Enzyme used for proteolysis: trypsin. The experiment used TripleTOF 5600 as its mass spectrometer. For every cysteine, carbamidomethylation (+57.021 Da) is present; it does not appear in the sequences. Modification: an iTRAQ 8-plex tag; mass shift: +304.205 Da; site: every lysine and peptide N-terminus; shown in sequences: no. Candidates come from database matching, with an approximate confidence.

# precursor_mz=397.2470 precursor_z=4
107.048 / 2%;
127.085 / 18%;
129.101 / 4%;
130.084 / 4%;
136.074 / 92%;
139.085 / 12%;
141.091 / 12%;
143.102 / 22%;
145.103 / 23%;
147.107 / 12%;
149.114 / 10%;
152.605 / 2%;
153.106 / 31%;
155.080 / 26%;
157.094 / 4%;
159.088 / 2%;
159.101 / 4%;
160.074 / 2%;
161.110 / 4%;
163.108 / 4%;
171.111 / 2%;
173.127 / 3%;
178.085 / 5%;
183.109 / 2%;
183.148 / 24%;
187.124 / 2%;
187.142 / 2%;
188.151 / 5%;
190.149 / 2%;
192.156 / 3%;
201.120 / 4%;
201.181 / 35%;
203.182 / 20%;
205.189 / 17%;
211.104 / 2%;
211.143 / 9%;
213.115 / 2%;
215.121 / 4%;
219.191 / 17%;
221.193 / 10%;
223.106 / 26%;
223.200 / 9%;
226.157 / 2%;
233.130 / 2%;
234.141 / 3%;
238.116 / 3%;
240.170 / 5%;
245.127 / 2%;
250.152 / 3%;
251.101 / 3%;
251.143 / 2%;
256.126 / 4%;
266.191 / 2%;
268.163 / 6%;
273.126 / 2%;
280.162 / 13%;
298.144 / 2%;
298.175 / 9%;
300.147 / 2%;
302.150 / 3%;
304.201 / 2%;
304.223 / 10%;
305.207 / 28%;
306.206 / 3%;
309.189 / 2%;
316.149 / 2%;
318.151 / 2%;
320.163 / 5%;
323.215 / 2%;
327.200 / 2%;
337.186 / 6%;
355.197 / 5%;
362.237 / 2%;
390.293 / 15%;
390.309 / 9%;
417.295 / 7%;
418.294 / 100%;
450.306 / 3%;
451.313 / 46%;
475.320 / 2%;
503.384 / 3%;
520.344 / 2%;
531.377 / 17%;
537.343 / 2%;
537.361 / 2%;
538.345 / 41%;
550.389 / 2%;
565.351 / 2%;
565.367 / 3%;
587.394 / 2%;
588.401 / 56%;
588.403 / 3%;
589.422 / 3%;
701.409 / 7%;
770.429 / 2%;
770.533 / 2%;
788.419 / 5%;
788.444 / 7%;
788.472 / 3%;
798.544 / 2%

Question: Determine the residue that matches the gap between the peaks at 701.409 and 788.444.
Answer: The residue matching the gap of 87.035 is serine (S), residue mass 87.032.

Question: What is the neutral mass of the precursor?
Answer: M = (m/z − 1.00728) × 4 = 1584.959 Da.

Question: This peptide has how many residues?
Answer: Residues: 9.

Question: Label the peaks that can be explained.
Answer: 451.313 y1 +K, 538.345 y2 +S, 701.409 y3 +Y, 788.444 y4 +S, 418.294 b1 +I, 531.377 b2 +L, 588.403 b3 +G, 798.544 b5 +PL, 520.344 y2-H2O, 770.429 y4-H2O, 390.309 a1, 503.384 a2, 268.163 internal LGP, 280.162 internal PLS-H2O, 298.175 internal PLS, 355.197 internal GPLS, 136.074 Imm-Y

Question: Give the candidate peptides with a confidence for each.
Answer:
1. ILGPLSYSK (confident)

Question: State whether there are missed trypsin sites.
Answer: Count: 0.

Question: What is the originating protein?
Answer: Lumican (LUM, A0ABI7X631), residues 360 to 368.

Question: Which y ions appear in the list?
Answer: y1, y2, y3 and y4.